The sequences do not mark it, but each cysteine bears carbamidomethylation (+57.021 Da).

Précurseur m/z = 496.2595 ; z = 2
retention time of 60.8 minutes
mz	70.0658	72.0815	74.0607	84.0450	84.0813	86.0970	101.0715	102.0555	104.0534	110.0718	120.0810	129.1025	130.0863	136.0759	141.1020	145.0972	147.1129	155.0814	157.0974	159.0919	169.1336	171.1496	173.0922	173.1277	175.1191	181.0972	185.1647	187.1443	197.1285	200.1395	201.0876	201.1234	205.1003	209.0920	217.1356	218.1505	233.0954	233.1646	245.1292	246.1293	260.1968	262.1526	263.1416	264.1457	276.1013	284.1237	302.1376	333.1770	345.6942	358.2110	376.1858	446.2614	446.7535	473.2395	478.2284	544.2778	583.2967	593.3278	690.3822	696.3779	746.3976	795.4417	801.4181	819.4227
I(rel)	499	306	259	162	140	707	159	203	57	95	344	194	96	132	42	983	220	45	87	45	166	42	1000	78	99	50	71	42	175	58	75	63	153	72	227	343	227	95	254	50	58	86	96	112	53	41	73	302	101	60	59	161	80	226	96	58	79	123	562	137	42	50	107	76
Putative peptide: TAEPFIDAK
Assignment confidence: 99%
Alternative assignments: none found
Error: +2.3 ppm
Explained intensity: 71%
Backbone bonds with an ion: 7 of 8
Stretches of unproven order: T1-A2
Annotation:
- imm(P), 70.0658
- a1, 74.0607
- imm(E-18), 84.0450
- imm(K-17), 84.0813
- imm(L/I), 86.0970
- imm(E), 102.0555
- imm(F), 120.0810
- y1-18, 129.1025
- y1-17, 130.0863
- a2, 145.0972
- y1, 147.1129
- b2-18, 155.0814
- b2, 173.0922
- y2-18, 200.1395
- internal AE, 201.0876
- y2-17, 201.1234
- internal PF-28, 217.1356
- y2, 218.1505
- internal PF, 245.1292
- b3-18, 284.1237
- b3, 302.1376
- y3, 333.1770
- y6^2, 345.6942
- internal PFI, 358.2110
- internal FID, 376.1858
- y4, 446.2614
- internal PFID, 473.2395
- internal PFIDA, 544.2778
- y5, 593.3278
- y6, 690.3822
- y7-18, 801.4181
- y7, 819.4227

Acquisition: The sample was taken from Mus musculus. Recorded for this sample: genotype: wild type. The protease here was trypsin. Instrument: Q Exactive Plus; fragmentation: HCD.